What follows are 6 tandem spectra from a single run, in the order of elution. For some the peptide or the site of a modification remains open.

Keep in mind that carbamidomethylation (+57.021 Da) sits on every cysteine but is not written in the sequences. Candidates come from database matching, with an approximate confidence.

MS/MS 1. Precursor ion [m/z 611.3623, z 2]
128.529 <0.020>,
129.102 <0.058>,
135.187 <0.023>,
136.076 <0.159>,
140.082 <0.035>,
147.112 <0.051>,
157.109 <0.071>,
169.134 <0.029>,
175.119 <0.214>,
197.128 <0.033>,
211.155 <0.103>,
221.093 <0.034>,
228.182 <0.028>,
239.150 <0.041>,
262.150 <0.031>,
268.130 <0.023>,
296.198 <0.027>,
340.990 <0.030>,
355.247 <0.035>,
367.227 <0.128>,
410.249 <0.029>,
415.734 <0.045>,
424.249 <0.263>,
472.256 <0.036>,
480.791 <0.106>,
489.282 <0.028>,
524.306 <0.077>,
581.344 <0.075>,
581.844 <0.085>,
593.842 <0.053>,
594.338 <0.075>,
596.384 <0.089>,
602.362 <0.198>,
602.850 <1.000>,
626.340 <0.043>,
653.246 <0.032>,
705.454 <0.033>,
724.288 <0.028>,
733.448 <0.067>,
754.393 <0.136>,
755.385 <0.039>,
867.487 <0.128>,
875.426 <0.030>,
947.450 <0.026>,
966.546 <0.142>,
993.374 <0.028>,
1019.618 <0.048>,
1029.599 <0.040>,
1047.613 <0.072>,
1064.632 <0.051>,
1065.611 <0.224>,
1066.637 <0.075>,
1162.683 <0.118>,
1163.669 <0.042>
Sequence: RVVLGAHNLSR (prob. 0.99)
Theoretical neutral mass: 1220.7102 Da
Peak annotations: {"602.850": "p-NH3^2", "424.249": "b8^2", "1065.611": "y10", "175.119": "y1", "602.362": "p-H2O^2", "966.546": "y9", "754.393": "y7", "367.227": "b7^2", "867.487": "y8", "480.791": "b9^2", "596.384": "b6", "524.306": "b10^2", "1047.613": "b10", "157.109": "y1-H2O", "733.448": "b7", "1019.618": "a10", "415.734": "b8-NH3^2", "626.340": "y5", "239.150": "b2-NH3", "1029.599": "b10-H2O", "472.256": "y4-NH3", "355.247": "b3", "705.454": "a7", "262.150": "y2", "489.282": "y4", "228.182": "a2"}

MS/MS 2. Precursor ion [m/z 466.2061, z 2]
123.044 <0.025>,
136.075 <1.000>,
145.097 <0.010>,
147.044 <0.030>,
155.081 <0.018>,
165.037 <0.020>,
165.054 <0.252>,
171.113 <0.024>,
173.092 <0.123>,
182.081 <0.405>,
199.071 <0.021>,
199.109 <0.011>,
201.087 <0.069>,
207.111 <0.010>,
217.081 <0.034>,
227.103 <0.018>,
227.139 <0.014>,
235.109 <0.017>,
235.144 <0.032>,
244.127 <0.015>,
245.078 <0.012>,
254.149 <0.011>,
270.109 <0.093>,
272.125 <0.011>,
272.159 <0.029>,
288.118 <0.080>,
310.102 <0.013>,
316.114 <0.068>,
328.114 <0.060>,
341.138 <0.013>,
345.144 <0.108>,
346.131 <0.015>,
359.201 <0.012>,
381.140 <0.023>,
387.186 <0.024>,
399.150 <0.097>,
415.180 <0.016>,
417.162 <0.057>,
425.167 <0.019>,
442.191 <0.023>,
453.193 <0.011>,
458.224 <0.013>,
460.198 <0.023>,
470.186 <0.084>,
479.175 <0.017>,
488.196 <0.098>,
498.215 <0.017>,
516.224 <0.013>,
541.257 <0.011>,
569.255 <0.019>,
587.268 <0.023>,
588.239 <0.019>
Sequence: AEDTAVYY (prob. 0.99)
Theoretical neutral mass: 930.3971 Da
Peak annotations: {"136.075": "imm Y", "182.081": "y1", "173.092": "a2", "345.144": "y2", "488.196": "b5", "399.150": "b4-H2O", "470.186": "b5-H2O", "288.118": "a3", "201.087": "b2", "316.114": "b3", "417.162": "b4", "217.081": "DT internal", "272.159": "TAV internal", "171.113": "AV internal", "387.186": "DTAV internal", "587.268": "b6", "199.071": "DT-H2O internal", "569.255": "b6-H2O", "245.078": "ED internal", "254.149": "TAV-H2O internal"}

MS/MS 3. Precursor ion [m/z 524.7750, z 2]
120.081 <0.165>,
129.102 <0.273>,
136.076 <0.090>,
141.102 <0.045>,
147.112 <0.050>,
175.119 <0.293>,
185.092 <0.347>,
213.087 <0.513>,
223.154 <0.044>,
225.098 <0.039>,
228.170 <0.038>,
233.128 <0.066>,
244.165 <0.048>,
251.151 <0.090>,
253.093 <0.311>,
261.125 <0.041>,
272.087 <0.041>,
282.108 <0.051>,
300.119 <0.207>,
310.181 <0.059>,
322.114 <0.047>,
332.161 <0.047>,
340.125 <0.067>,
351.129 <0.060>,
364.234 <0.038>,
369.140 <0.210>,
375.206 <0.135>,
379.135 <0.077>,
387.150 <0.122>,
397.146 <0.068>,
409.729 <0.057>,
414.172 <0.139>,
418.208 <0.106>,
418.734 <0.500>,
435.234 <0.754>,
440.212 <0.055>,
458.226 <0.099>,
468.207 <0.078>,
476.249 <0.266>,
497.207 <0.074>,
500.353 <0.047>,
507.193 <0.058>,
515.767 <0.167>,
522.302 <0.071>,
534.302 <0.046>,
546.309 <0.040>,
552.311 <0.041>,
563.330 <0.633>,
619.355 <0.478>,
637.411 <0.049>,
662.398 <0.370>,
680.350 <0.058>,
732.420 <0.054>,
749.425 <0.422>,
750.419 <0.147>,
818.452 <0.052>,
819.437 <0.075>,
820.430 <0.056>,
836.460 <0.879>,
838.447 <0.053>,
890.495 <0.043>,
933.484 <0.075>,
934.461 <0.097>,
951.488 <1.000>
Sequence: PDSSVKPYR (prob. 0.99)
Theoretical neutral mass: 1047.5349 Da
Peak annotations: {"951.488": "y8", "836.460": "y7", "435.234": "y3", "563.330": "y4", "213.087": "b2", "418.734": "y7^2", "749.425": "y6", "662.398": "y5", "185.092": "a2", "175.119": "y1", "476.249": "y8^2", "369.140": "b4-H2O", "300.119": "b3", "515.767": "p-H2O^2", "387.150": "b4", "418.208": "y3-NH3", "934.461": "y8-NH3", "136.076": "imm Y", "468.207": "b5-H2O", "933.484": "y8-H2O", "819.437": "y7-NH3", "233.128": "PY-CO internal", "409.729": "y7-H2O^2", "818.452": "y7-H2O", "282.108": "b3-H2O", "261.125": "PY internal", "228.170": "VK internal"}

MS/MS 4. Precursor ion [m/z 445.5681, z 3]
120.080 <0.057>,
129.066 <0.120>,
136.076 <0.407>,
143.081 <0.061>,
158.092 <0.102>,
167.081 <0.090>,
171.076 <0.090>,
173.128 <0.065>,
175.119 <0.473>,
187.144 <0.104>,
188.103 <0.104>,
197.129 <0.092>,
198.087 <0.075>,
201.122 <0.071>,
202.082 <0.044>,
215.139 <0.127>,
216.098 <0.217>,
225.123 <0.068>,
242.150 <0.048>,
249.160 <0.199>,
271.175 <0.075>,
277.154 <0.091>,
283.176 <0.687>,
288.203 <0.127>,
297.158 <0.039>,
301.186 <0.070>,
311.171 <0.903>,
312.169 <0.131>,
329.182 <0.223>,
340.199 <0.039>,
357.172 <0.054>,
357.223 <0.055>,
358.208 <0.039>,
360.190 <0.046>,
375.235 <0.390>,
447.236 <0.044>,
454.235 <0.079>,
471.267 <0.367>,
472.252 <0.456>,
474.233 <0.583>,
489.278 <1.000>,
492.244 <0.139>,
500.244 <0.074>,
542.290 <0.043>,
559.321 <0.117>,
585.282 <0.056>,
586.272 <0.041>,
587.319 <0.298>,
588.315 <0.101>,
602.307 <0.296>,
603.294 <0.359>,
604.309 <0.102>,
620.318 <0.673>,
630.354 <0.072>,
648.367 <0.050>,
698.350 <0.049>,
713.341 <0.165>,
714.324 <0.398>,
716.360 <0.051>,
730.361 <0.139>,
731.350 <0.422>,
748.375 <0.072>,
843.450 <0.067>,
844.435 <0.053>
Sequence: no reliable match

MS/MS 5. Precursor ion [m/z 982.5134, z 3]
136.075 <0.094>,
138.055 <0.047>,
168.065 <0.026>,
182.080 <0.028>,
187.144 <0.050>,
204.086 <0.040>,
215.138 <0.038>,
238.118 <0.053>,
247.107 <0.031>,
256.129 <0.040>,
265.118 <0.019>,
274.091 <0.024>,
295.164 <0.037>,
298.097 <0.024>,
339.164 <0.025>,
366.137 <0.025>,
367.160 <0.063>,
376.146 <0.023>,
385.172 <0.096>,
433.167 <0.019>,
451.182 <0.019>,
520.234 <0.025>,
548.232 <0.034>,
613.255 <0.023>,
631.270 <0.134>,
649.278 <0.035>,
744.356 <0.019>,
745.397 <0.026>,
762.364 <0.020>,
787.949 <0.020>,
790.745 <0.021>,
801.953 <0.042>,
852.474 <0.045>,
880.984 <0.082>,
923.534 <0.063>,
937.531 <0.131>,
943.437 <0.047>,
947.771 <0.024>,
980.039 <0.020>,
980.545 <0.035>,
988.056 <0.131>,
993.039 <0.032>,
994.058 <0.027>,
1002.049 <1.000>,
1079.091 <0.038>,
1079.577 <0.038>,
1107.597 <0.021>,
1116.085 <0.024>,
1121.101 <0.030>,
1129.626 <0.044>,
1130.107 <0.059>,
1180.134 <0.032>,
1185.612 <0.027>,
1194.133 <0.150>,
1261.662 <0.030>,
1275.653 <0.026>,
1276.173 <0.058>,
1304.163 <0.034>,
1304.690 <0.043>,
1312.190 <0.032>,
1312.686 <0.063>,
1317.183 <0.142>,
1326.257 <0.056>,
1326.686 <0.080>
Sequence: EVVPRPRPGVTEATITGLEPGTEYTIY (prob. 0.90)
Theoretical neutral mass: 2944.5182 Da
Peak annotations: {"1002.049": "b19^2", "1194.133": "b23^2", "1317.183": "b25-H2O^2", "937.531": "b18^2", "385.172": "EPGT internal", "136.075": "imm Y", "880.984": "b17^2", "238.118": "PGT-H2O internal", "187.144": "TI-CO internal", "943.437": "y8", "852.474": "b16^2", "1129.626": "b22^2", "801.953": "b15^2", "256.129": "PGT internal", "1079.091": "b21^2", "215.138": "TI internal", "295.164": "y2", "649.278": "PGTEYT internal", "548.232": "PGTEY internal", "993.039": "b19-H2O^2", "247.107": "YT-H2O internal", "1121.101": "b22-NH3^2", "182.080": "y1", "1185.612": "b23-NH3^2", "1275.653": "b24^2", "745.397": "b14^2", "265.118": "YT internal", "451.182": "GTEY internal"}

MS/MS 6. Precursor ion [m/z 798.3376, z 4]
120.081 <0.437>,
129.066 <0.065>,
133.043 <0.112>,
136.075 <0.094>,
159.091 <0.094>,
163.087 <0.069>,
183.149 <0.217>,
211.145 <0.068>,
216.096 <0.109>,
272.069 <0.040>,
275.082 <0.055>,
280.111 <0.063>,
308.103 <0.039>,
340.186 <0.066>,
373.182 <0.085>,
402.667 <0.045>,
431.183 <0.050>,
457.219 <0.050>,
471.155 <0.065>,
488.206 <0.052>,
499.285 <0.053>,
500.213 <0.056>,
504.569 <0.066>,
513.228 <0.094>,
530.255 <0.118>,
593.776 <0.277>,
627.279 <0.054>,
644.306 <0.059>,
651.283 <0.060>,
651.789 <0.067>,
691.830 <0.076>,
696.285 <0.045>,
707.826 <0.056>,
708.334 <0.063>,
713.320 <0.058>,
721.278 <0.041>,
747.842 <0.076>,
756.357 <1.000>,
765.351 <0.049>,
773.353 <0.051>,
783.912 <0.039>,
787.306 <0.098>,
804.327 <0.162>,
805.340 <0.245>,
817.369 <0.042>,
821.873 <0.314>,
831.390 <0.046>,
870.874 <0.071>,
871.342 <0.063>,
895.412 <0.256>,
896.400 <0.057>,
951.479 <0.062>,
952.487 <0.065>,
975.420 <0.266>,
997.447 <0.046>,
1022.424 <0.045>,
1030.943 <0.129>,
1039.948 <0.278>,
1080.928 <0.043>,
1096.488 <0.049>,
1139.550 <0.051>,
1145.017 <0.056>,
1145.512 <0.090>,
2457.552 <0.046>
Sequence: TNTNVNCPIECFMPLDVQADREDS[Phospho]RE (prob. 0.99)
Theoretical neutral mass: 3189.3203 Da
Peak annotations: {"756.357": "y13-H3PO4^2", "120.081": "imm F", "821.873": "y14-H3PO4^2", "1039.948": "y17-H3PO4^2", "593.776": "y10-H3PO4^2", "975.420": "y16-H3PO4^2", "895.412": "y15-H3PO4^2", "805.340": "y13^2", "183.149": "PI-CO internal", "804.327": "b7", "530.255": "b5", "133.043": "imm C(cam)", "216.096": "b2", "787.306": "b7-NH3", "513.228": "b5-NH3", "1145.512": "y19-H3PO4^2 13C", "373.182": "y3-H3PO4", "870.874": "y14^2", "211.145": "PI internal", "651.789": "y11-H3PO4^2 13C", "340.186": "PIE internal", "471.155": "y3", "708.334": "y12-H3PO4^2 13C", "280.111": "CF-CO internal", "871.342": "y6", "651.283": "y11-H3PO4^2", "644.306": "b6", "707.826": "y12-H3PO4^2", "1145.017": "y19-H3PO4^2", "500.213": "CPIE internal", "275.082": "NC internal", "627.279": "b6-NH3", "488.206": "y4-H3PO4", "773.353": "y6-H3PO4", "431.183": "b4", "1096.488": "y18-H3PO4^2", "997.447": "b9-NH3", "308.103": "CF internal"}

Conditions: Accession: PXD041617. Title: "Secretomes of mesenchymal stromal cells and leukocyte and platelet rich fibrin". Species of origin: Homo sapiens. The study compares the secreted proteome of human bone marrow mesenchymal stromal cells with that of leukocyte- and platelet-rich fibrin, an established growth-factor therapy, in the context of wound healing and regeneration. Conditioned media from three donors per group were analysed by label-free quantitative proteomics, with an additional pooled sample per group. Experimental condition: material: L-PRF conditioned medium; extract: conditioned medium, 3 kDa ultrafiltration. Enzymatic digestion was performed using trypsin. The instrument was LTQ Orbitrap Elite, and the fragmentation method was HCD.